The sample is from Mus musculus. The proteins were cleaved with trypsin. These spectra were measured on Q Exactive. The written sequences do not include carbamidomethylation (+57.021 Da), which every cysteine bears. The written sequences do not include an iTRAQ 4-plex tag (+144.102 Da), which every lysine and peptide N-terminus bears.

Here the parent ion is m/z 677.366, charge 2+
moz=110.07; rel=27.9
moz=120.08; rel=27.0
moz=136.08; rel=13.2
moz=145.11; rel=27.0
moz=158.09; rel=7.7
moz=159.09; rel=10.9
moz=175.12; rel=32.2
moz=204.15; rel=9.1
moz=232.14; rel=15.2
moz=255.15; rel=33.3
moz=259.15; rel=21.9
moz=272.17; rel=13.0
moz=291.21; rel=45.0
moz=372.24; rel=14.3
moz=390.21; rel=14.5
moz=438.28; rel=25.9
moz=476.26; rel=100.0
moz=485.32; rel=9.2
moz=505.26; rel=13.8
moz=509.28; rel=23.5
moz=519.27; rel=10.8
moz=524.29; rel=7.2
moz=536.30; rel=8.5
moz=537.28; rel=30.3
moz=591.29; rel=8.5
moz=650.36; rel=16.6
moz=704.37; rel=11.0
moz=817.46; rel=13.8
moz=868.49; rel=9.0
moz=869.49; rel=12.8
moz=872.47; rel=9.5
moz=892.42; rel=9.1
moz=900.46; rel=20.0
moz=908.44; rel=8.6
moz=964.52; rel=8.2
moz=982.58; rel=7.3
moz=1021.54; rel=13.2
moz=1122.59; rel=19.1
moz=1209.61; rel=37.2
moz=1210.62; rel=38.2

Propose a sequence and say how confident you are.
STGFILDGFPR
Est. probability: 99%

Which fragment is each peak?
  476.26 y4
  255.15 y2-17
  175.12 y1
  537.28 b4
  120.08 imm(F)
  145.11 whole tag
  509.28 a4
  1122.59 y10
  650.36 b5
  232.14 b1
  390.21 b3
  817.46 y7
  1021.54 y9
  272.17 y2
  704.37 y6
  519.27 b4-18
  204.15 a1
  591.29 y5
  964.52 y8
  158.09 y1-17

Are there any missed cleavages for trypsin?
The peptide contains none.